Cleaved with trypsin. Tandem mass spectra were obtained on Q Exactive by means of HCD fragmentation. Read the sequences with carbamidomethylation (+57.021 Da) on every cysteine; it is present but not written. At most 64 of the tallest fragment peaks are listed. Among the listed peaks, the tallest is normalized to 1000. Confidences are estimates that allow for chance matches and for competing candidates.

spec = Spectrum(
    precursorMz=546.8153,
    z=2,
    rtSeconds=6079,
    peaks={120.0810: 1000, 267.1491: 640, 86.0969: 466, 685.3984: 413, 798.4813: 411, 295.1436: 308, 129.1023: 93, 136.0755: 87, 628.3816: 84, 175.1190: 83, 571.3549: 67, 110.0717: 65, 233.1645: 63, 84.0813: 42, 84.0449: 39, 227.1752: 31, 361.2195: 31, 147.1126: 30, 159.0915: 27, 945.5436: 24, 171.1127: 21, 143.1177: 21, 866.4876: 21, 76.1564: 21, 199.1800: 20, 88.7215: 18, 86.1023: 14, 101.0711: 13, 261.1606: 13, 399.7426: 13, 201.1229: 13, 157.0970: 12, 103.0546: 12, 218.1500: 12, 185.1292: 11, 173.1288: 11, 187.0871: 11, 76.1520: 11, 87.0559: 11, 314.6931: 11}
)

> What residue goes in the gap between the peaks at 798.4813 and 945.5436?
With a residue mass of 147.0684, phenylalanine (F) matches the gap of 147.0623.

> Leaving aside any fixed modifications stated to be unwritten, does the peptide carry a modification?
No.

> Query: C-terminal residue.
R, that is, arginine.

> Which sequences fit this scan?
FFLGGPLSVR
Est. probability: 99%

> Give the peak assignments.
imm. L/I 86.0969, imm. F 120.0810, internal-LG-CO 143.1177, internal-LG 171.1127, internal-LS-CO 173.1288, y1 175.1190, internal-LS 201.1229, internal-FL-CO 233.1645, internal-FL 261.1606, a2 267.1491, b2 295.1436, y6^2 314.6931, y3 361.2195, y8^2 399.7426, y5 571.3549, y6 628.3816, y7 685.3984, y8 798.4813, y9 945.5436

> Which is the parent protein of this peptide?
Bacterial surface antigen (D15) domain-containing protein (NEMVEDRAFT_v1g118404, A7SHC7), residues 10 to 19.

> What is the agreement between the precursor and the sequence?
The mass error is +3.0 ppm, as the calculated m/z is 546.8137.